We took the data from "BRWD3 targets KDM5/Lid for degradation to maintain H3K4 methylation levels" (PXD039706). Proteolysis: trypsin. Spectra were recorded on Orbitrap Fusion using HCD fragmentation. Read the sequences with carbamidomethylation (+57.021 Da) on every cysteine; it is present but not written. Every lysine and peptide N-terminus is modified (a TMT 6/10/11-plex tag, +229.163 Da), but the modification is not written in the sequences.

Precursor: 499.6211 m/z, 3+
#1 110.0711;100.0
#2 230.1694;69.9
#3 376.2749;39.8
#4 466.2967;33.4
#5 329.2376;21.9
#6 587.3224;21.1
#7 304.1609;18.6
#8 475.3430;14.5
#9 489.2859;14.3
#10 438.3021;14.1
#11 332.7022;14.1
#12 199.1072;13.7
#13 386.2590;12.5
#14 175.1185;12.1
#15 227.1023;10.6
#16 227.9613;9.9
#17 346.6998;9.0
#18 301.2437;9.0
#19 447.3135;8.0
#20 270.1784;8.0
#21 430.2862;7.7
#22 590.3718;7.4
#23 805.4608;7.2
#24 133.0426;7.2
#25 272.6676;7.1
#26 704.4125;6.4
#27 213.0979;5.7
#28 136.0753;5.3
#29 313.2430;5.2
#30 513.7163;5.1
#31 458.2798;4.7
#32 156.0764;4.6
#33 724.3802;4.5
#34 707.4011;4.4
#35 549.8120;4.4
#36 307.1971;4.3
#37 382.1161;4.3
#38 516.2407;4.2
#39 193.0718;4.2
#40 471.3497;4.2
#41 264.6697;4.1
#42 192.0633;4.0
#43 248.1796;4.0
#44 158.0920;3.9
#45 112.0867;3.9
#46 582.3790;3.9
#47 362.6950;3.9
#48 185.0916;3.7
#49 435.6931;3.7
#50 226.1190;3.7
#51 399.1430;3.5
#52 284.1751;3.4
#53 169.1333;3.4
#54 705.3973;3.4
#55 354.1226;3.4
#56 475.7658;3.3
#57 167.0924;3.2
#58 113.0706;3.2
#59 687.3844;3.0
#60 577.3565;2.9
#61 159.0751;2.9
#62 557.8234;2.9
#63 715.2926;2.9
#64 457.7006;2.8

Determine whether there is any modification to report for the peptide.
No.

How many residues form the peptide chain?
9 residues long.

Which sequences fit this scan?
  VHPETNDVK 99%

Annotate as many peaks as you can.
110.0711 imm(H) | 199.1072 internal PE-CO | 227.1023 internal PE | 230.1694 tag ion | 301.2437 a1 | 329.2376 b1 | 346.6998 b4 2+ | 376.2749 y1 | 438.3021 a2 | 466.2967 b2 | 475.3430 y2 | 590.3718 y3 | 687.3844 y4-NH3 | 704.4125 y4 | 805.4608 y5

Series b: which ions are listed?
b1, b2 and b4.

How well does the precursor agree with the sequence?
The error is +1.0 ppm, given a calculated m/z of 499.6206.

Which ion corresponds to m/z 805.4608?
The ion y5 gives the peak at m/z 805.4608; it corresponds to the last 5 residues (TNDVK), charge 1+.